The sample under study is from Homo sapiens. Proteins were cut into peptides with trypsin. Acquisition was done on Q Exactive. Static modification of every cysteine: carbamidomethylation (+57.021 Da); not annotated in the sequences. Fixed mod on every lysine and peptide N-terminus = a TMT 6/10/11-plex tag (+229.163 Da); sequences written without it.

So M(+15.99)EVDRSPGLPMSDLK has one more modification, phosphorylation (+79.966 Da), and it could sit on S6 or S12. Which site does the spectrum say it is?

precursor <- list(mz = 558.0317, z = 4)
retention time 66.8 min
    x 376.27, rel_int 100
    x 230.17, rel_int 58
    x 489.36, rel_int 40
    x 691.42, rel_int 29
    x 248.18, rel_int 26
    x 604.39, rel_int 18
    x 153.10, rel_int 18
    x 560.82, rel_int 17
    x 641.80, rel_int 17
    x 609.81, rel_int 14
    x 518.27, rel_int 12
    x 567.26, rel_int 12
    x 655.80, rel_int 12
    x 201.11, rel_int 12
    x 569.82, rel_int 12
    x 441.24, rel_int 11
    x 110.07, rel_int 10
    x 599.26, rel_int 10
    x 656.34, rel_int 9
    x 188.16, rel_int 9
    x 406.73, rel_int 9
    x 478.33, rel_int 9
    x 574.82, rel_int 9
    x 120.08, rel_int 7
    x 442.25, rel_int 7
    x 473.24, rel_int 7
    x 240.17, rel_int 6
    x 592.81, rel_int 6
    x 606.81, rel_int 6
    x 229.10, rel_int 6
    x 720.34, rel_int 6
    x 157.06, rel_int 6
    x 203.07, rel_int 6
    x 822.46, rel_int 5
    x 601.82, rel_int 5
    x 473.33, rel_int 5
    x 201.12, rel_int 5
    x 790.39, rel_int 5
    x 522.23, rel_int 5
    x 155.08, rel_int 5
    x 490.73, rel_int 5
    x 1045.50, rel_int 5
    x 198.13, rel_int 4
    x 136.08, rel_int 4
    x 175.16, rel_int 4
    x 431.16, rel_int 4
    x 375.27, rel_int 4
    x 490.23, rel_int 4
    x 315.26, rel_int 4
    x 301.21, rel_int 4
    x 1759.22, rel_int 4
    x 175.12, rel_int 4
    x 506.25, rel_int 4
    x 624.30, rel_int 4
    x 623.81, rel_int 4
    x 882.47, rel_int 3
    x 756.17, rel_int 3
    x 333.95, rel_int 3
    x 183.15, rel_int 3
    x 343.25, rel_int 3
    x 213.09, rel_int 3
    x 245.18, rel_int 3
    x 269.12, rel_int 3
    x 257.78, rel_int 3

S6 is the modified position, so the peptide reads M(+15.99)EVDRS(+79.97)PGLPMSDLK. Placement on S6 fits b_8²⁺ at 599.26, b_9²⁺ at 655.80 and y_4 at 691.42; placement on S12 does not.

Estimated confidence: 99%
Peak assignments: y_1 at 376.27; y_2 at 489.36; y_2²⁺ at 245.18; y_3 at 604.39; y_4 at 691.42; y_5 at 822.46; b_2 at 506.25; b_4 at 720.34; b_6²⁺ at 522.23; b_8²⁺ at 599.26; b_9²⁺ at 655.80; b_2-CH4SO at 442.25; b_4-CH4SO at 656.34; b_6-H3PO4²⁺ at 473.24; b_9-H3PO4²⁺ at 606.81; internal PMSD at 431.16; whole tag at 230.17